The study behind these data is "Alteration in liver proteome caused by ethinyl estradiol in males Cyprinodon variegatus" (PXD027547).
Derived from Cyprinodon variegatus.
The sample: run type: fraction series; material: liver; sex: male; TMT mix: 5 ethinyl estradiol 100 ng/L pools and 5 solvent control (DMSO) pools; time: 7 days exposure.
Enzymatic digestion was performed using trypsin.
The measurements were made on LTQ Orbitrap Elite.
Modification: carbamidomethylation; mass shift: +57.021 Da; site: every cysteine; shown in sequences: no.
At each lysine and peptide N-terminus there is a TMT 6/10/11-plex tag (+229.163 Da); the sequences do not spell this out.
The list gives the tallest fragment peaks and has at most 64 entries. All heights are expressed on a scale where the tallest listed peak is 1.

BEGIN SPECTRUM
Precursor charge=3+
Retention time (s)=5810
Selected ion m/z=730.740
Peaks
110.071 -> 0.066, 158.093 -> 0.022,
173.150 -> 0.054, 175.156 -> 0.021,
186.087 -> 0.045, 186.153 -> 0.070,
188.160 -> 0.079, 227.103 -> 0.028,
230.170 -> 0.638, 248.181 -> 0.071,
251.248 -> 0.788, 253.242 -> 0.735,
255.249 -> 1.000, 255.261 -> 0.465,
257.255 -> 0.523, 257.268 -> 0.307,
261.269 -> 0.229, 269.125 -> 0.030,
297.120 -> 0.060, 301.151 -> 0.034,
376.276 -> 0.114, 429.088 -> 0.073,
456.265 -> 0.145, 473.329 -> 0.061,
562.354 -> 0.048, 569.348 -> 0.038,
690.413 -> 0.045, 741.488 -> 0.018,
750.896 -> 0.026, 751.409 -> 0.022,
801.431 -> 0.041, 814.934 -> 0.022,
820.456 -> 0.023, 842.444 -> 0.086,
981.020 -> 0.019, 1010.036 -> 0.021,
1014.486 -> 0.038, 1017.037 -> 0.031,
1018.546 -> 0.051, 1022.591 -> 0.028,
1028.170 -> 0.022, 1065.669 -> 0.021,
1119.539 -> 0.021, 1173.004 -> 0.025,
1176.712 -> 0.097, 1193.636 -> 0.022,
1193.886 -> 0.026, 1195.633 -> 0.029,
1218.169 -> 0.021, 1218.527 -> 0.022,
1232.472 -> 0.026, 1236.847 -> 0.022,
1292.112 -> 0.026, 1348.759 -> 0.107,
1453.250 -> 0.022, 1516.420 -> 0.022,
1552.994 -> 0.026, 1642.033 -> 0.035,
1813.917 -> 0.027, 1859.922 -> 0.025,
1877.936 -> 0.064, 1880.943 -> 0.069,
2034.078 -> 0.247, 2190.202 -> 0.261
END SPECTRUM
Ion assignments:
- y1 +K, 376.28
- y2 +W, 562.35
- y3 +Q, 690.41
- y5 +KE, 1176.71
- y7 +GD, 1348.76
- b2 +PE, 456.27
- b3 +I, 569.35
- b6 +GTD, 842.44
- b8 +GD, 1014.49
- b10^2 +KE, 750.90
- b11^2 +Q, 814.93
- prec, 2190.20
- intact tag, 230.17
Possible peptides:
#1 PEIGTDGDKEQWK, 90%
Modified residues: only the fixed ones; Calculated mass: 2189.1937 Da; Intensity explained: 22%; Bonds covered: 7 of 12; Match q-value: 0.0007; Source protein: L-lactate dehydrogenase (A0A3Q2GQM8); Location: 217-229; Organism: Cyprinodon variegatus; Observed mass: 2189.198 Da; Order not shown by the fragments: P1-E2, G4-D6, G7-D8, K9-E10